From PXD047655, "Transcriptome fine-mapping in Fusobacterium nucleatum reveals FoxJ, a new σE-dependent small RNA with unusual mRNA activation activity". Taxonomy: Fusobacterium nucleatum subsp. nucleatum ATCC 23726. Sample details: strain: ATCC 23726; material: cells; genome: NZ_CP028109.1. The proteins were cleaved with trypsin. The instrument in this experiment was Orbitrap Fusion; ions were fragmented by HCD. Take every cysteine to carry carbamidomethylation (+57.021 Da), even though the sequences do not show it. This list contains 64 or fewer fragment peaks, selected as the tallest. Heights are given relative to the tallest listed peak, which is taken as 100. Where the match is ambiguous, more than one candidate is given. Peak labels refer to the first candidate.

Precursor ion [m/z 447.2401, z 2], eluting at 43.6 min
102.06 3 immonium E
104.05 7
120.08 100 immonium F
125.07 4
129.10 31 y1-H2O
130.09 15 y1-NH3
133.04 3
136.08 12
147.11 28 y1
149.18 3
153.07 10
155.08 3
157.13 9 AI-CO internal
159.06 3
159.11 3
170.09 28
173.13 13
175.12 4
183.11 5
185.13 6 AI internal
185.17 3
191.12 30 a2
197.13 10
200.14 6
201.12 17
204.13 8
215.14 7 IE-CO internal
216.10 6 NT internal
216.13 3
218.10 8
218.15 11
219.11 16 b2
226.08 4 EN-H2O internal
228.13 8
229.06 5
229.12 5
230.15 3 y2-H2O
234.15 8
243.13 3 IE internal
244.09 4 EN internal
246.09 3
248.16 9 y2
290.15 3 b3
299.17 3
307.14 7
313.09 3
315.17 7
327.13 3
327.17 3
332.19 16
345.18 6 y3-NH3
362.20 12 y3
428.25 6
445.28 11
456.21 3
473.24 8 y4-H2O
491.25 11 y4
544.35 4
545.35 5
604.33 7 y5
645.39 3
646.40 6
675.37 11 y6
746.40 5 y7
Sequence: FAAIENTK
Estimated confidence: 99%
Modified residues: none
Elemental formula: C40H64N10O13
Calculated monoisotopic mass: 892.4654 Da
Error: +0.2 ppm
Backbone bonds with an ion: 7 of 7
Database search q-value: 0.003
Cleavage: one end was not made by the enzyme
Stretches of unproven order: none